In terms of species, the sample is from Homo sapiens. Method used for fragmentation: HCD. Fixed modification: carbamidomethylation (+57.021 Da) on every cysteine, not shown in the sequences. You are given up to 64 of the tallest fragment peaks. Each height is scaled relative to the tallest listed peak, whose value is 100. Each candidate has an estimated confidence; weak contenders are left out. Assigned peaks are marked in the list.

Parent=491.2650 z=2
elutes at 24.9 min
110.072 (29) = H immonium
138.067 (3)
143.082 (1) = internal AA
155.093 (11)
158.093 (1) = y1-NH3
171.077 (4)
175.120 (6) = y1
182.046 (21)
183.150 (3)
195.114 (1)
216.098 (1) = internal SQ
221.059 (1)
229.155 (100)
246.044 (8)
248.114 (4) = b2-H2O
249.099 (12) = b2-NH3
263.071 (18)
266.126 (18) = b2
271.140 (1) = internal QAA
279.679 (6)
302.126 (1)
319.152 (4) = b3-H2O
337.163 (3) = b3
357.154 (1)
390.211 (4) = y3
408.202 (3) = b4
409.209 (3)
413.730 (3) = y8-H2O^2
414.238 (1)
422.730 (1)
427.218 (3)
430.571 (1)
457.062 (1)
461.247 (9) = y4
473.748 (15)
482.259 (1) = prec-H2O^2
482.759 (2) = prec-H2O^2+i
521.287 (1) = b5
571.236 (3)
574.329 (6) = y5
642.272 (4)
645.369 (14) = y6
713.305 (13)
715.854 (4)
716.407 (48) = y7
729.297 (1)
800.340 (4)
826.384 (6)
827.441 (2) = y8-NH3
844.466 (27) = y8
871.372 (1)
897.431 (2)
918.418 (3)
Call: HQAAIASQR (prob. 0.99)
Modifications: none; Chemical formula: C40H68N16O13; Theoretical neutral mass: 980.5152 Da; Precursor error: +0.3 ppm; Share of listed intensity explained: 45%; Cleavages seen: 7 of 8; Taxon: Homo sapiens; Order not shown by the fragments: S7-Q8